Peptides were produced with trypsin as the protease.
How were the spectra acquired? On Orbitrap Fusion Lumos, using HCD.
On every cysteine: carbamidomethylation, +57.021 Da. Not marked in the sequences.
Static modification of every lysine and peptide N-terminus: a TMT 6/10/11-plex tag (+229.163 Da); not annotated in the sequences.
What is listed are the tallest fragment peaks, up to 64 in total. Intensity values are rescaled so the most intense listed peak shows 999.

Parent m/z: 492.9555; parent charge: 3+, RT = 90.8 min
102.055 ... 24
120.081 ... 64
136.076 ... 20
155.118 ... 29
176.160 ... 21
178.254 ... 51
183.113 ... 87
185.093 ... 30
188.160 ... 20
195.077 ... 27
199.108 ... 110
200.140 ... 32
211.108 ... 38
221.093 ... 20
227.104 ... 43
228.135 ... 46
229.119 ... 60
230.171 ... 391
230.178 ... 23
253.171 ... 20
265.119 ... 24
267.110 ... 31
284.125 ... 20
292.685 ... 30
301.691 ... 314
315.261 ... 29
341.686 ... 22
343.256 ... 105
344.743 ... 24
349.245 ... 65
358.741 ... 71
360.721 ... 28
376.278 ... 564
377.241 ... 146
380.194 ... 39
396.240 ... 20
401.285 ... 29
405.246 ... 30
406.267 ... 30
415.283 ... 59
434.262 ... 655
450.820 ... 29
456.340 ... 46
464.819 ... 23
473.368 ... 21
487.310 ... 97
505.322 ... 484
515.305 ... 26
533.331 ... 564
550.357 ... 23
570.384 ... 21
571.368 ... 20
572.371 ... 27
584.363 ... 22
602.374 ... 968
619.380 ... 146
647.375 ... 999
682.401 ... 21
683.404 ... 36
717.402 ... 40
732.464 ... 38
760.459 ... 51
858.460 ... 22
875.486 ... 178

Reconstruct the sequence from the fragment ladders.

The uncharged mass of the precursor at m/z 492.9555 (3+) is 1475.845 Da.

From the C-terminus, the y series, with water plus one proton (19.018) as its origin:
y1 376.278: +357.260 = K(+229.16)
y2 505.322: +129.044 = E
y3 602.374: +97.052 = P
y4 717.402: +115.028 = D
Step from the final y ion to the whole peptide (MH+): 759.45 = an unread stretch

b ladder from the N-terminus, baseline proton = 1.007:
b1 377.241: +376.234 = F with the terminal +229.16
b2 434.262: +57.021 = G
b3 533.331: +99.069 = V
b4 647.375: +114.044 = N
b5 760.459: +113.084 = L/I
b6 875.486: +115.027 = D
What remains between the final b ion and the whole peptide (MH+, less water)? 583.36 = an unread stretch

Sequence matched: FGVNLDPEK (theoretical mass 1475.839 Da). These steps cannot tell L from I.

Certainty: confident, 99%
Peaks accounted for: immonium E (102.055), immonium F (120.081), int PE-CO (199.108), int NL-CO (200.140), int PE (227.104), int NL (228.135), int LD (229.119), cleaved tag (230.171), y3-H2O++ (292.685), y3++ (301.691), a1 (349.245), y1 (376.278), b1 (377.241), a2 (406.267), b2 (434.262), y2-H2O (487.310), y2 (505.322), b3 (533.331), y3-H2O (584.363), y3 (602.374), a4 (619.380), b4 (647.375), y4 (717.402), a5 (732.464), b5 (760.459), b6-NH3 (858.460), b6 (875.486)